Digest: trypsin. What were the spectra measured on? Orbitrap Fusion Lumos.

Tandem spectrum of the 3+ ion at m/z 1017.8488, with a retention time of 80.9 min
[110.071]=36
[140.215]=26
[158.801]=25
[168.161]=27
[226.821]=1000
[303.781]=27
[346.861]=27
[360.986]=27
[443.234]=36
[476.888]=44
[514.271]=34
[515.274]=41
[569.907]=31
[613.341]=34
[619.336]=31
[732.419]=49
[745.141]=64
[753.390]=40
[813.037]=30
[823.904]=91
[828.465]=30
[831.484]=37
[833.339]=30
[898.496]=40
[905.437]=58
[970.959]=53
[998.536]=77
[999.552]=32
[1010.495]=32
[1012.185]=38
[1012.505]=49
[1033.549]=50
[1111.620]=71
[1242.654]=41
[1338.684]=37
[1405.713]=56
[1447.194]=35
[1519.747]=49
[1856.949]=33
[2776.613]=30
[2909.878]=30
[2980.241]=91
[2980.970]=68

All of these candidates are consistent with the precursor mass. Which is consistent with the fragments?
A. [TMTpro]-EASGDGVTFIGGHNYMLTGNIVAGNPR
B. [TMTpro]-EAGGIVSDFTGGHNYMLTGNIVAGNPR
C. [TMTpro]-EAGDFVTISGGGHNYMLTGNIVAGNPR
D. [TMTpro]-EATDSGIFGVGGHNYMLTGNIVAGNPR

Answer: B ([TMTpro]-EAGGIVSDFTGGHNYMLTGNIVAGNPR).

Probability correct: 0.99
Assigned peaks:
- Imm-H, 110.07
- y4, 443.23
- y5, 514.27
- y6, 613.34
- b4, 619.34
- b5, 732.42
- b14++, 823.90
- b6, 831.48
- b15++, 905.44
- b16++, 970.96
- y10, 998.54
- b8, 1033.55
- y11, 1111.62
- y12, 1242.65
- b11, 1338.68
- y13, 1405.71
- y14, 1519.75